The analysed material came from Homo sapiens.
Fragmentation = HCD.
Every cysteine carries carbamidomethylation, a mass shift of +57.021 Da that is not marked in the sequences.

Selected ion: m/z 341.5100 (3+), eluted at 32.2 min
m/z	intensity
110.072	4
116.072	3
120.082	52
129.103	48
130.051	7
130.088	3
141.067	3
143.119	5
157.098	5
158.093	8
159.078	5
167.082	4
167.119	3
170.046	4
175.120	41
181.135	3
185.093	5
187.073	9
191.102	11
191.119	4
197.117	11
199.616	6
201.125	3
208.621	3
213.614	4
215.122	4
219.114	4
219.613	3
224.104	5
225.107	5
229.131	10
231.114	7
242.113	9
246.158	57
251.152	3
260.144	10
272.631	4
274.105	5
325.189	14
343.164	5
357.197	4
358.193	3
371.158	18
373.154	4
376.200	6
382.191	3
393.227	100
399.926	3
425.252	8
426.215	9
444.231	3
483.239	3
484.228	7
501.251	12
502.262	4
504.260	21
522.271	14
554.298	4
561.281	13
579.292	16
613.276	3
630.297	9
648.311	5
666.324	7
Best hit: KMPSGEFAR
Conf.: 0.99
Calculated monoisotopic mass: 1021.5015 Da; Precursor mass error: +6.5 ppm; Share of listed intensity explained: 74%; Backbone bonds with an ion: 7 of 8; Species: Homo sapiens; Residues whose order the peaks leave open: K1-M2
Ions assigned: 175.120 -> y1, 246.158 -> y2, 393.227 -> y3, 197.117 -> y3++, 522.271 -> y4, 579.292 -> y5, 666.324 -> y6, 382.191 -> y7++, 260.144 -> b2, 357.197 -> b3, 444.231 -> b4, 501.251 -> b5, 630.297 -> b6, 158.093 -> y1-NH3, 229.131 -> y2-NH3, 376.200 -> y3-NH3, 504.260 -> y4-H2O, 561.281 -> y5-H2O, 648.311 -> y6-H2O, 426.215 -> b4-H2O, 213.614 -> b4-H2O++, 483.239 -> b5-H2O, 484.228 -> b5-NH3, 157.098 -> int. PS-CO, 159.078 -> int. GE-CO, 167.082 -> int. PS-H2O, 185.093 -> int. PS, 187.073 -> int. GE, 191.119 -> int. FA-CO, 219.114 -> int. FA, 224.104 -> int. PSG-H2O, 242.113 -> int. PSG, 274.105 -> int. SGE, 371.158 -> int. PSGE, 373.154 -> int. MPSG, 120.082 -> F immonium